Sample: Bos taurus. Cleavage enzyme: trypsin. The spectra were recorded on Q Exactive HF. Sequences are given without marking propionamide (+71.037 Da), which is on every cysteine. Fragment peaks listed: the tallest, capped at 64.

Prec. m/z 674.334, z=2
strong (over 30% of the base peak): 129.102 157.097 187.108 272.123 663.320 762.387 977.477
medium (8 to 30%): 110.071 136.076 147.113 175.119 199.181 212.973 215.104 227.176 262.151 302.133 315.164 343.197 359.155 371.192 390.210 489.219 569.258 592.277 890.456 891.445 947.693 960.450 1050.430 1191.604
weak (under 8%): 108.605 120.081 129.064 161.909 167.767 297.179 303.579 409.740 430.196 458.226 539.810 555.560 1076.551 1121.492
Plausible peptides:
  GVDVSQVAW[+15.9949]QSR | 90%
Formula: C57H90N18O20
Intensity explained: 75%
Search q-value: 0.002
Taxon: Bos taurus
Assigned peaks:
- a2, 129.102
- b2, 157.097
- y1, 175.119
- internal VS, 187.108
- internal VD, 215.104
- y2, 262.151
- b3, 272.123
- internal DVS, 302.133
- internal VSQ, 315.164
- a4, 343.197
- b4, 371.192
- y3, 390.210
- b5, 458.226
- b6-NH3, 569.258
- y4, 592.277
- y5, 663.320
- y6, 762.387
- y7, 890.456
- y8-NH3, 960.450
- y8, 977.477
- y9, 1076.551